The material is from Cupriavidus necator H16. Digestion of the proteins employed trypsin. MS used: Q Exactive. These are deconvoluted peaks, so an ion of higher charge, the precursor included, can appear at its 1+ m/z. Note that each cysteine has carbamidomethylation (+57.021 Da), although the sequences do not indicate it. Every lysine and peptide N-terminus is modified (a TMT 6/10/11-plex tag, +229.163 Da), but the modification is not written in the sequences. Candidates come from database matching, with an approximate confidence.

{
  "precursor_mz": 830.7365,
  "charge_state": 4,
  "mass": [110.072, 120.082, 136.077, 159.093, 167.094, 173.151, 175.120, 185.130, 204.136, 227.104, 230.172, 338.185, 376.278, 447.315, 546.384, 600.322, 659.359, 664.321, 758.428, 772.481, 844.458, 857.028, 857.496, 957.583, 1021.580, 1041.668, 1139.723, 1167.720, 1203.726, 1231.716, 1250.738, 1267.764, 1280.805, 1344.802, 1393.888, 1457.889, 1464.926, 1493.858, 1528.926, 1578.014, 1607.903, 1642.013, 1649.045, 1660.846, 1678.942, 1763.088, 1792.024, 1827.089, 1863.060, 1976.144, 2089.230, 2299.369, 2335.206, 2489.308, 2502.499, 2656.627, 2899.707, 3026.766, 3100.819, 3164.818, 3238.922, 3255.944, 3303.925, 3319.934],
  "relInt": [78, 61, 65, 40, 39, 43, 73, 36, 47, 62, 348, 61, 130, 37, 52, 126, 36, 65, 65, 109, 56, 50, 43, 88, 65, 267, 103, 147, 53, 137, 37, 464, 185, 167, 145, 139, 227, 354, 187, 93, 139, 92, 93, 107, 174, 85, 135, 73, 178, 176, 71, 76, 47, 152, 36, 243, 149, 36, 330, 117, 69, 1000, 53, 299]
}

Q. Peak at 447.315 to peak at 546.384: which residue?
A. With a residue mass of 99.068, valine (V) matches the gap of 99.069.

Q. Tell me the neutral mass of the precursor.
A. It is 3318.917 Da, since (m/z − 1.00728) × 4 gives that value.

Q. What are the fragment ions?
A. y1 = 376.278 | y2 = 447.315 | y3 = 546.384 | y5 = 772.481 | y7 = 1041.668 | y9 = 1267.764 | y11 = 1493.858 | y12 = 1607.903 | y13 = 1678.942 | y14 = 1792.024 | y15 = 1863.060 | y16 = 1976.144 | y17 = 2089.230 | y19 = 2299.369 | y20 = 2656.627 | b4 = 664.321 | b5 = 1021.580 | b7 = 1231.716 | b8 = 1344.802 | b9 = 1457.889 | b10 = 1528.926 | b11 = 1642.013 | b12++ = 857.028 | b13 = 1827.089 | y9-NH3 = 1250.738 | b4-CH4SO = 600.322 | b5-CH4SO = 957.583 | b7-CH4SO = 1167.720 | b8-CH4SO = 1280.805 | b9-CH4SO = 1393.888 | b10-CH4SO = 1464.926 | b11-CH4SO = 1578.014 | b12-CH4SO = 1649.045 | b13-CH4SO = 1763.088 | a7 = 1203.726 | prec = 3319.934 | LA internal = 185.130 | PE internal = 227.104 | whole tag = 230.172

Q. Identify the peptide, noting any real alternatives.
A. TM[Oxidation]ADKPIILALANPEPEIRPEVAK (high, 99%)

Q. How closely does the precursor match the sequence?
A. The deviation from the calculated m/z of 830.7371 is -0.7 ppm.